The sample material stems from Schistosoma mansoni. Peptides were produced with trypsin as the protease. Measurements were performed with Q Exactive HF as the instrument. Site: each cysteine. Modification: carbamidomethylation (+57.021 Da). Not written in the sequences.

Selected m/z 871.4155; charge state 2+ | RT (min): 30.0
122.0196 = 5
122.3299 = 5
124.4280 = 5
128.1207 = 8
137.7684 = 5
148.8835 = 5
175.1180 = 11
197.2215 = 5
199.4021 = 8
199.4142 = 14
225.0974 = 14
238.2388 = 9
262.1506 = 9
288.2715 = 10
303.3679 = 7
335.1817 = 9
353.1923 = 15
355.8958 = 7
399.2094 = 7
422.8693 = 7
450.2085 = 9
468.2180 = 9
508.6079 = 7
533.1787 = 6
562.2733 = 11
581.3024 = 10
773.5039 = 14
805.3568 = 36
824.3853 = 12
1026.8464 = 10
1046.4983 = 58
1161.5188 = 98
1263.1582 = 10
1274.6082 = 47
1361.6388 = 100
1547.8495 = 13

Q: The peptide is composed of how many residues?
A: It contains 15 residues.

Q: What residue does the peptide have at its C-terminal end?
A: Arginine, R.

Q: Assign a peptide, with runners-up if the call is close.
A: VGSHSIDQINEYHSR, very strong

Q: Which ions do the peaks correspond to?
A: 175.1180 is y(1), 262.1506 is y(2), 399.2094 is y(3), 562.2733 is y(4), 805.3568 is y(6), 1046.4983 is y(8), 1161.5188 is y(9), 1274.6082 is y(10), 1361.6388 is y(11), 468.2180 is b(5), 581.3024 is b(6), 824.3853 is b(8), 450.2085 is b(5)-H2O, 225.0974 is internal-SH

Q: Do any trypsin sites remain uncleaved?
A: The peptide contains none.

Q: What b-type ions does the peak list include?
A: b5, b6 and b8.

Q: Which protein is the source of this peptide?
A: Peptidase_M16 domain-containing protein (A0A5K4FEC2), residues 209 to 223 (shared; other genes: 1).

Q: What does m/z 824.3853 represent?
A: What appears at m/z 824.3853 is b(8), namely the first 8 residues (VGSHSIDQ), charge 1+.